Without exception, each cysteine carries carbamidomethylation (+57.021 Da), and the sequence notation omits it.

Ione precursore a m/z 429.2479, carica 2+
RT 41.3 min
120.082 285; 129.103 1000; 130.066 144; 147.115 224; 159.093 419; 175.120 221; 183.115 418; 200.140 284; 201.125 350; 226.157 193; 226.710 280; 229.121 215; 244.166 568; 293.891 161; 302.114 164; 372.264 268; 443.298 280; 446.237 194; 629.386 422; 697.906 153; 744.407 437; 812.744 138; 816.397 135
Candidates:
  LDWAKPK (99%)
Mods: none
Formula: C41H64N10O10
Monoisotopic mass: 856.4807 Da
Error: +0.7 ppm
Intensity explained: 69%
Source protein: Nucleolin (NCL, P19338)
Taxon: Homo sapiens
Order not fixed by the main ion series: none
Assignments:
y1-H2O 129.103
y1 147.115
Imm-W 159.093
internal AK 200.140
a2 201.125
y2-H2O 226.157
b2 229.121
y2 244.166
internal DW 302.114
y3 372.264
y4 443.298
y5 629.386
y6 744.407

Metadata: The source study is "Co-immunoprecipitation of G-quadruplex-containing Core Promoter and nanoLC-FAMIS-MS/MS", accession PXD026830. The analysed material came from Homo sapiens. Conditions of this sample: strain: HEK293T; material: nuclear extract; extract: pull-down with biotinylated G4-containing core promoter DNA; treatment: vehicle (DMSO). Digestion: trypsin. Fragmentation was carried out by HCD, with Orbitrap Exploris 480 as the instrument.